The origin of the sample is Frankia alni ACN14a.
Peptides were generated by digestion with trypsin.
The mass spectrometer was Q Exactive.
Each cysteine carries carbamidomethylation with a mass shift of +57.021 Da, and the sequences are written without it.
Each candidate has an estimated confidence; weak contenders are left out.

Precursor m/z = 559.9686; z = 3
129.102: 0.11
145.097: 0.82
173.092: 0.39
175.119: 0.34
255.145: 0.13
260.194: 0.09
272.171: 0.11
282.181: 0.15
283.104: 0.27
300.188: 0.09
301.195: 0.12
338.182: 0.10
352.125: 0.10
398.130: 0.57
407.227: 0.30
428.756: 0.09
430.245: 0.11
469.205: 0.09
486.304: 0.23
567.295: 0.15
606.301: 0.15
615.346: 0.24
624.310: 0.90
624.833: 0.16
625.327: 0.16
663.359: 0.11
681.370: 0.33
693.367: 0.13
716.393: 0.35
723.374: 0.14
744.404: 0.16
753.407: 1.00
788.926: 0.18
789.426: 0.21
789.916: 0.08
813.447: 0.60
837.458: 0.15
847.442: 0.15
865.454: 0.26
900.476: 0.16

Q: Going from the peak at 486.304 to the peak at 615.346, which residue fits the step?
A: A gap of 129.042 fits glutamate (E), residue mass 129.043.

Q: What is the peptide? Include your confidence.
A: TATRPPGPSPTETLPR (99%)

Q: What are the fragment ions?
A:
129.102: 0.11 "?"
145.097: 0.82 "a2"
173.092: 0.39 "b2"
175.119: 0.34 "y1"
255.145: 0.13 "y2-NH3"
260.194: 0.09 "?"
272.171: 0.11 "y2"
282.181: 0.15 "?"
283.104: 0.27 "?"
300.188: 0.09 "?"
301.195: 0.12 "?"
338.182: 0.10 "?"
352.125: 0.10 "?"
398.130: 0.57 "?"
407.227: 0.30 "y7(2+)"
428.756: 0.09 "?"
430.245: 0.11 "b4"
469.205: 0.09 "?"
486.304: 0.23 "y4"
567.295: 0.15 "?"
606.301: 0.15 "?"
615.346: 0.24 "y5"
624.310: 0.90 "?"
624.833: 0.16 "y12(2+)"
625.327: 0.16 "?"
663.359: 0.11 "b7-H2O"
681.370: 0.33 "b7"
693.367: 0.13 "?"
716.393: 0.35 "y6"
723.374: 0.14 "?"
744.404: 0.16 "y14-H2O(2+)"
753.407: 1.00 "y14(2+)"
788.926: 0.18 "y15(2+)"
789.426: 0.21 "y15(2+) M+1"
789.916: 0.08 "?"
813.447: 0.60 "y7"
837.458: 0.15 "a9"
847.442: 0.15 "b9-H2O"
865.454: 0.26 "b9"
900.476: 0.16 "y8"

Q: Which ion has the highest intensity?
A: At m/z 753.407 the ion is y14(2+), which denotes the last 14 residues (TRPPGPSPTETLPR), charge 2+.

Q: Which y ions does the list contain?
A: y1, y2, y4, y5, y6, y7, y8, y12, y14 and y15.

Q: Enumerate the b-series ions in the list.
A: b2, b4, b7 and b9.